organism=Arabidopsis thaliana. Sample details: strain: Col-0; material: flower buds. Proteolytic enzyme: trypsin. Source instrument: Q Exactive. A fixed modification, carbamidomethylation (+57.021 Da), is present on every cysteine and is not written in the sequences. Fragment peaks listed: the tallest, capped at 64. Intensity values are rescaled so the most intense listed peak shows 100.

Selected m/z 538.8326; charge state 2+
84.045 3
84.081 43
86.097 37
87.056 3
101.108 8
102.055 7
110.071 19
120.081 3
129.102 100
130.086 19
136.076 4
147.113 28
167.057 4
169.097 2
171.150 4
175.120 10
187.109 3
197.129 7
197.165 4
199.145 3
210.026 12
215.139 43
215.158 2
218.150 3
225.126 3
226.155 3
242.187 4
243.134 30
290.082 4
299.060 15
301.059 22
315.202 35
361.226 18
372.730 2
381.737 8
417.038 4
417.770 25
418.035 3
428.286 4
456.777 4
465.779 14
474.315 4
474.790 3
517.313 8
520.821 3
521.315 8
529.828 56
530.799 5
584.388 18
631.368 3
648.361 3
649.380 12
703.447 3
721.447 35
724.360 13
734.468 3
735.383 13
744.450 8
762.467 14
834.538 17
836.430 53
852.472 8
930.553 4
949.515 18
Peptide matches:
  ELLHRIPAK (confidence 99%)
Modified residues: none; Calculated monoisotopic mass: 1075.6502 Da; Error: +0.4 ppm; Intensity explained: 72%; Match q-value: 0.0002; Precursor neutral mass: 1075.651 Da; Stretches of unproven order: none
Peaks accounted for: 129.102 [y1-H2O]; 529.828 [p-H2O²⁺]; 84.081 [immonium K-NH3]; 215.139 [a2]; 86.097 [immonium L/I]; 315.202 [y3]; 721.447 [y6]; 243.134 [b2]; 147.113 [y1]; 417.770 [y7²⁺]; 130.086 [y1-NH3]; 110.071 [immonium H]; 361.226 [y6²⁺]; 584.388 [y5]; 834.538 [y7]; 465.779 [b8²⁺]; 762.467 [b6]; 649.380 [b5]; 101.108 [immonium K]; 744.450 [b6-H2O]; 381.737 [b6²⁺]; 102.055 [a1]; 456.777 [b8-H2O²⁺]; 474.315 [y8²⁺]; 428.286 [y4]; 930.553 [b8]; 225.126 [b2-H2O]; 631.368 [b5-H2O]; 84.045 [immonium E-H2O]; 734.468 [a6]; 218.150 [y2]; 372.730 [b6-H2O²⁺]; 169.097 [internal PA]
Likely co-fragmented peptide: KITSMAIASR, charge 2, m/z 539.31; its peaks: 175.120 [y1]; 242.187 [b2]; 517.313 [y5]; 735.383 [y7]; 836.430 [y8]; 949.515 [y9]